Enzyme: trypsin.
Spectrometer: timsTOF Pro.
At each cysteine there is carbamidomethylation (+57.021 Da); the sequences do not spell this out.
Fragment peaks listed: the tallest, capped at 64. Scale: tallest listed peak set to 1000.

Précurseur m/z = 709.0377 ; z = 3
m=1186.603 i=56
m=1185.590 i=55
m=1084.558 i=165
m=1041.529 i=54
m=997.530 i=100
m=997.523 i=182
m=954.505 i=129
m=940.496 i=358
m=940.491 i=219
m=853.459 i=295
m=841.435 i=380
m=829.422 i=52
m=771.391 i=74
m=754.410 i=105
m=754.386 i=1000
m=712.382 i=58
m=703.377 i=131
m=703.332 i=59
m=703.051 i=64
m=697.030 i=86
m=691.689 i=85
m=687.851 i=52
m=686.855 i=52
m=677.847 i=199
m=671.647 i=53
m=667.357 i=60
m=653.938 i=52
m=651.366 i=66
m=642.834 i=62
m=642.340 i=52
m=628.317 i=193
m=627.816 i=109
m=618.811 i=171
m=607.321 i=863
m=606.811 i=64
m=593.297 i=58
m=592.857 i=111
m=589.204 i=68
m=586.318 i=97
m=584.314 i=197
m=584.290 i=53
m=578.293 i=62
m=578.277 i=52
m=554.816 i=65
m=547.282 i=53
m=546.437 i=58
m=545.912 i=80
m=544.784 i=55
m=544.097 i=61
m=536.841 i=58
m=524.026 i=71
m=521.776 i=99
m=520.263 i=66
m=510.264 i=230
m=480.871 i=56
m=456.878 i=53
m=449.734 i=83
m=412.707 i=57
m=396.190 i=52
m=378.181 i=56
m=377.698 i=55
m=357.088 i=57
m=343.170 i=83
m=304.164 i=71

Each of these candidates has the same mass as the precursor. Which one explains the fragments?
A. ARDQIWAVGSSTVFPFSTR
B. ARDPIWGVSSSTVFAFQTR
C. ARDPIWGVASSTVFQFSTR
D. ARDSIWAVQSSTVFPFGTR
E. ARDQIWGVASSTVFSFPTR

A, ARDQIWAVGSSTVFPFSTR.

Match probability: 90%
Peak annotations: y5++ 304.164 | b3 343.170 | y6++ 377.698 | b7-NH3++ 412.707 | y4 510.264 | y11-H2O++ 584.290 | b5 584.314 | y11++ 593.297 | y5 607.321 | b12-H2O++ 627.816 | y12++ 642.834 | b13-NH3++ 677.847 | y6 754.386 | y14++ 771.391 | b7 841.435 | y7 853.459 | b8 940.496 | y8 954.505 | b9 997.523 | y9 1041.529 | b10 1084.558 | y11 1185.590 | y11 M+1 1186.603